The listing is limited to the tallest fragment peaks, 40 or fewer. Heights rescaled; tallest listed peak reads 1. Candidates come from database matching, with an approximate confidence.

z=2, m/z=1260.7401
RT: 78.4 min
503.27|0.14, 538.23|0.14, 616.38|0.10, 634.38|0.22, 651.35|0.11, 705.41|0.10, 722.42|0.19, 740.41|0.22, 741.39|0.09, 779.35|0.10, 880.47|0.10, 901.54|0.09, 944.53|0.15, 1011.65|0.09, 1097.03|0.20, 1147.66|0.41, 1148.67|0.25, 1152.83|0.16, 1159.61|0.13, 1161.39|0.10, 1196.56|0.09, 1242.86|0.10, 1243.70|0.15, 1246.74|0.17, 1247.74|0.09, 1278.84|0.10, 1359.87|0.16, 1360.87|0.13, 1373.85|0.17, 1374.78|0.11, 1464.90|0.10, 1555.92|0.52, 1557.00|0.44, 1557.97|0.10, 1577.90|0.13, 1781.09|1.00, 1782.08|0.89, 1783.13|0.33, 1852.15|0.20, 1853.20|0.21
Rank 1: EAQGLGLAPKPVIVGPITYLWLGK
Confidence in the match: firm
PTMs: none | Molecular formula: C121H194N28O30 | Mass error: +5.6 ppm | Intensity explained: 74% | Backbone bonds with an ion: 12 of 23 | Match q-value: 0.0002 | Protein match: 5-methyltetrahydropteroyltriglutamate--homocysteine methyltransferase (metE, A0A1E7YXM6) | Position in protein: 144-167 | Measured neutral mass: 2519.466 Da | Stretches of unproven order: A2-L5, G6-L7, P9-K10, P11-V12, G15-I17, W21-K24
Ions assigned: y4 = 503.27; b6-18 = 538.23; y5 = 616.38; b7-18 = 651.35; b8-18 = 722.42; b8 = 740.41; b8 isotope = 741.39; y6 = 779.35; y7 = 880.47; y19^2+ = 1011.65; y10 = 1147.66; y10 isotope = 1148.67; y23^2+ = 1196.56; y11 = 1246.74; y11 isotope = 1247.74; y12 = 1359.87; y12 isotope = 1360.87; b14 = 1373.85; b14 isotope = 1374.78; y14 = 1555.92; y14 isotope = 1557.00; y16 = 1781.09; y16 isotope = 1782.08; y17 = 1852.15; y17 isotope = 1853.20

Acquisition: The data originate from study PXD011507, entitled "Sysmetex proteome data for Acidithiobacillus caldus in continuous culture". Sampled organism(s): Acidithiobacillus caldus. Sample details: strain: DSM 8584; genome: GCF_000175575.2; setting: axenic continuous culture, 38 °C; medium: Mackintosh basal salt medium with 5 mM potassium tetrathionate, pH 2.0. Proteins were subjected to digestion with trypsin. The mass spectrometer used was LTQ Orbitrap Elite, with CID as the fragmentation method. Fragments were measured at unit resolution, so match them within 0.5 m/z.